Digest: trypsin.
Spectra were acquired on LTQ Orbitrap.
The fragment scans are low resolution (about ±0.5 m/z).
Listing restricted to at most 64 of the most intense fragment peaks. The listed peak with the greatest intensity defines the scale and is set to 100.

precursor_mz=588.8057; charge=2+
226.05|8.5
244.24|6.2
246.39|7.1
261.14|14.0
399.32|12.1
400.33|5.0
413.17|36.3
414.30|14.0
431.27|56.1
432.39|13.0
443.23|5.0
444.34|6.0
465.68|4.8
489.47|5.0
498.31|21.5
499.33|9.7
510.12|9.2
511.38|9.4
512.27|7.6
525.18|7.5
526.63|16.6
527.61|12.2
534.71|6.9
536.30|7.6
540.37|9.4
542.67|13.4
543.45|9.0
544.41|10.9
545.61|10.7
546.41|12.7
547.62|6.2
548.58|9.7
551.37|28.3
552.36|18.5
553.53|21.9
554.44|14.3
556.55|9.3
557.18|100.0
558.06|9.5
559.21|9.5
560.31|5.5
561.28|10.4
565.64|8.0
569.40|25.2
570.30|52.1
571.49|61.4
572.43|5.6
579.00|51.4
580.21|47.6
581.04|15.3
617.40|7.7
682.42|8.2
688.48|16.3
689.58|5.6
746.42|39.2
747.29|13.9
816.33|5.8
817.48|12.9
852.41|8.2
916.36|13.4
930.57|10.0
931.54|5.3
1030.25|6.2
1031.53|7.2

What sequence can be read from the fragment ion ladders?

The precursor, m/z 588.8057 with charge state 2+, has neutral mass 1175.597 Da.

Take water plus a proton (19.018) as the start and read the y series from the C-terminus:
y2 261.14: +242.12 = maybe E + L/I, or K/Q + N; order not shown
y4 431.27: +170.13 = maybe A + V, or G + L/I; order not shown
y5 546.41: +115.14 = D
y6 617.40: +70.99 = A
y7 688.48: +71.08 = A
y8 816.33: +127.85 = K/Q
y9 930.57: +114.24 = N
Beyond the last y ion, up to the whole peptide (MH+): 246.03 = maybe D + M, or F + V, or M(+15.99) + V; order not shown

b ladder from the N-terminus, baseline proton = 1.007:
b(n) 489.47: +488.46 = an unread stretch
b(n) 746.42: +256.95 = maybe A + W, or C(+57.02) + P, or E + K/Q, or R + T; order not shown
b(n) 817.48: +71.06 = A
b(n) 916.36: +98.88 = V
The last b ion falls 242.23 short of MH+ minus water, which corresponds to maybe E + L/I, or K/Q + N; order not shown

The steps fix {246.03}N(K/Q)AADAV{242.12}, where a mass stands for residues that they leave open.

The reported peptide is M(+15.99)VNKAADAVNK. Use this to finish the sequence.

246.03 Da is M(+15.99)V, whose residues add up to 246.104.
242.12 Da is NK, whose residues add up to 242.138.
Peptide mass: 1175.597 Da (calculated).

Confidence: high
Labelled peaks:
244.24,y2-NH3
261.14,y2
413.17,y4-H2O
414.30,y4-H2O isotope
431.27,y4
432.39,y4 isotope
489.47,b4
546.41,y5
617.40,y6
688.48,y7
689.58,y7 isotope
746.42,b7
747.29,b7 isotope
816.33,y8
817.48,b8
916.36,b9
930.57,y9
931.54,y9 isotope